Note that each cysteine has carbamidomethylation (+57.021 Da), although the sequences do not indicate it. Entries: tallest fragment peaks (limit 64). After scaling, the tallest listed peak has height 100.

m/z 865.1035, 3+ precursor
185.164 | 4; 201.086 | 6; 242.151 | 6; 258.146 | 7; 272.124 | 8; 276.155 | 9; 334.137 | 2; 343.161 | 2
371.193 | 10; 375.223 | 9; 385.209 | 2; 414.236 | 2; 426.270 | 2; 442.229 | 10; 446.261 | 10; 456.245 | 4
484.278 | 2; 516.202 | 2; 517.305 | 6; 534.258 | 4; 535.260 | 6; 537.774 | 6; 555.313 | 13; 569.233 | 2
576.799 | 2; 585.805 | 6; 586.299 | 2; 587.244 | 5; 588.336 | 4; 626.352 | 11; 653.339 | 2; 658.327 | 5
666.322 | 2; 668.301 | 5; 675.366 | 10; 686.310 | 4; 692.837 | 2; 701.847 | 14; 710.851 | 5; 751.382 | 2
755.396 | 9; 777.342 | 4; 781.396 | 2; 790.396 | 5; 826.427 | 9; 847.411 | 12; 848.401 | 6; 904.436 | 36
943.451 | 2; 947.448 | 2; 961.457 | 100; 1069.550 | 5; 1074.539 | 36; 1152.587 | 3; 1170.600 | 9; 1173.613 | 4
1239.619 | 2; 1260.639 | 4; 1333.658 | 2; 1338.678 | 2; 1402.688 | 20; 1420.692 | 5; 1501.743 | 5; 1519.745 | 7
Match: AVAEALAEAKDTYSVIGGGDSAAAVEK
Chance of being right: 99%
PTMs: none; Calculated monoisotopic mass: 2592.2919 Da; Intensity explained: 87%
Peak assignments:
185.164 | 4 [unassigned]; 201.086 | 6 [AE internal]; 242.151 | 6 [b3]; 258.146 | 7 [y2-H2O]; 272.124 | 8 [AEA internal]; 276.155 | 9 [y2]; 334.137 | 2 [unassigned]; 343.161 | 2 [unassigned]
371.193 | 10 [b4]; 375.223 | 9 [y3]; 385.209 | 2 [AEAL internal]; 414.236 | 2 [a5]; 426.270 | 2 [unassigned]; 442.229 | 10 [b5]; 446.261 | 10 [y4]; 456.245 | 4 [unassigned]
484.278 | 2 [unassigned]; 516.202 | 2 [unassigned]; 517.305 | 6 [y5]; 534.258 | 4 [unassigned]; 535.260 | 6 [unassigned]; 537.774 | 6 [y12++]; 555.313 | 13 [b6]; 569.233 | 2 [unassigned]
576.799 | 2 [b12-H2O++]; 585.805 | 6 [b12++]; 586.299 | 2 [unassigned]; 587.244 | 5 [unassigned]; 588.336 | 4 [y6]; 626.352 | 11 [b7]; 653.339 | 2 [unassigned]; 658.327 | 5 [b13-H2O++]
666.322 | 2 [unassigned]; 668.301 | 5 [unassigned]; 675.366 | 10 [y7]; 686.310 | 4 [unassigned]; 692.837 | 2 [unassigned]; 701.847 | 14 [b14-H2O++]; 710.851 | 5 [b14++]; 751.382 | 2 [b15-H2O++]
755.396 | 9 [b8]; 777.342 | 4 [unassigned]; 781.396 | 2 [unassigned]; 790.396 | 5 [y8]; 826.427 | 9 [b9]; 847.411 | 12 [y9]; 848.401 | 6 [unassigned]; 904.436 | 36 [y10]
943.451 | 2 [y11-H2O]; 947.448 | 2 [unassigned]; 961.457 | 100 [y11]; 1069.550 | 5 [b11]; 1074.539 | 36 [y12]; 1152.587 | 3 [b12-H2O]; 1170.600 | 9 [b12]; 1173.613 | 4 [y13]
1239.619 | 2 [unassigned]; 1260.639 | 4 [y14]; 1333.658 | 2 [b13]; 1338.678 | 2 [unassigned]; 1402.688 | 20 [b14-H2O]; 1420.692 | 5 [b14]; 1501.743 | 5 [b15-H2O]; 1519.745 | 7 [b15]

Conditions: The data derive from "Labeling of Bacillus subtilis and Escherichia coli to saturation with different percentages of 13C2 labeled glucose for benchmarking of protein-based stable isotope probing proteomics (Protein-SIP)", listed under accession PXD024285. Species in the dataset: Escherichia coli and Bacillus subtilis subsp. subtilis 6051-HGW. Benchmark for protein-based stable isotope probing: Escherichia coli and Bacillus subtilis pure cultures were grown to saturation labeling with glucose in which 0 to 10% was replaced by single-carbon labeled 13C2 glucose (eight levels, triplicate cultures). Proteomes were measured to test algorithms estimating 13C content of peptides. Recorded for this sample: strain: ATCC 6051; material: cells; medium: Bacillus minimal medium with glucose; treatment: glucose-2-13C labeling; dose: 0% 13C2 glucose (natural abundance). Digestion protease: trypsin. Instrument: Q Exactive Plus (fragmentation by HCD).